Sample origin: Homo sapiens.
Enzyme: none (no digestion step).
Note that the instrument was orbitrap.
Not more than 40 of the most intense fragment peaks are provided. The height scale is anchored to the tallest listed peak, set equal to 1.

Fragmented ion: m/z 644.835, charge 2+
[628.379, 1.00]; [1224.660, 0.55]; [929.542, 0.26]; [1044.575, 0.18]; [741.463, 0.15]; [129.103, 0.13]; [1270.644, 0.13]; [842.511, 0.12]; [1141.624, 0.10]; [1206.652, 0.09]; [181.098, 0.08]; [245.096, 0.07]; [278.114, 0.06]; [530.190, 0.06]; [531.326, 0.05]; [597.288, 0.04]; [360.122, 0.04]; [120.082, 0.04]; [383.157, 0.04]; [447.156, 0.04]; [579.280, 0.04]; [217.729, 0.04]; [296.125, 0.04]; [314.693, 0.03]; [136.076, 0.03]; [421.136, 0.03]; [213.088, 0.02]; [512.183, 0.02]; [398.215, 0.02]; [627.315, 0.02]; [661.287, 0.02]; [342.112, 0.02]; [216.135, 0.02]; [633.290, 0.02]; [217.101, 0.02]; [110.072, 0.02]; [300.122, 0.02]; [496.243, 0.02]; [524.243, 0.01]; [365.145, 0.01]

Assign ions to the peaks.
y(5) 531.33, y(6) 628.38, y(6)++ 314.69, y(7) 741.46, y(8) 842.51, y(9) 929.54, y(10) 1044.58, y(11) 1141.62, b(2) 245.10, b(3) 360.12, b(4) 447.16, b(6) 661.29, b(11)++ 579.28, b(2)-CH4SO 181.10, b(3)-CH4SO 296.13, b(3)-H2O 342.11, b(4)-CH4SO 383.16, b(5)-H2O 530.19, b(6)-CH4SO 597.29, a(2) 217.10, a(6) 633.29, internal-PD 213.09, internal-PDS 300.12, internal-PGSR 398.22

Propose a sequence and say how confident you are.
M[Oxidation]PDSTLPGSRVL (99%)